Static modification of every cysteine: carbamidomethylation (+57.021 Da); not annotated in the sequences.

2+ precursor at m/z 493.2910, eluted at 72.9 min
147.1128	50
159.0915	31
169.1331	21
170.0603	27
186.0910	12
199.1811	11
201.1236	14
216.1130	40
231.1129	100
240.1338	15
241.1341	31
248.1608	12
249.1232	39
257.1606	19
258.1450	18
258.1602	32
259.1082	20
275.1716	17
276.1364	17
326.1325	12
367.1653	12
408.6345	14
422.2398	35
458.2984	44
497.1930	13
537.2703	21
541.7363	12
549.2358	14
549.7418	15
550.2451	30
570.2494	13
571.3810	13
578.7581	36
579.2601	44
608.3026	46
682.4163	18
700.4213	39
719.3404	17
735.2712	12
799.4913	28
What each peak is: 147.11 -> y1, 248.16 -> y2, 458.30 -> y4, 571.38 -> y5, 700.42 -> y6, 799.49 -> y7, 682.42 -> y6-H2O, 258.16 -> a2, 159.09 -> immonium W
Hits:
- WVELPITK, 99%
Formula: C48H76N10O12
Monoisotopic mass: 984.5644 Da
Intensity explained: 26%
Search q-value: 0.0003
Source protein: E3 ubiquitin-protein ligase MYCBP2 (MYCBP2, A0AAA9SEE8)
Protein positions: 571-578
Protein's organism: Bos taurus
Neutral mass: 984.567 Da
Residues whose order the peaks leave open: P5-I6

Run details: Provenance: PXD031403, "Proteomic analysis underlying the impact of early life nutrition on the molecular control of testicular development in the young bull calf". Taxon: Bos taurus. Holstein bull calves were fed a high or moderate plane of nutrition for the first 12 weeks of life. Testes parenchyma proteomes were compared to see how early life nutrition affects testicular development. Experimental condition: material: testes parenchyma. For digestion, trypsin was used. The measurements used Q Exactive as the mass spectrometer and HCD for fragmentation.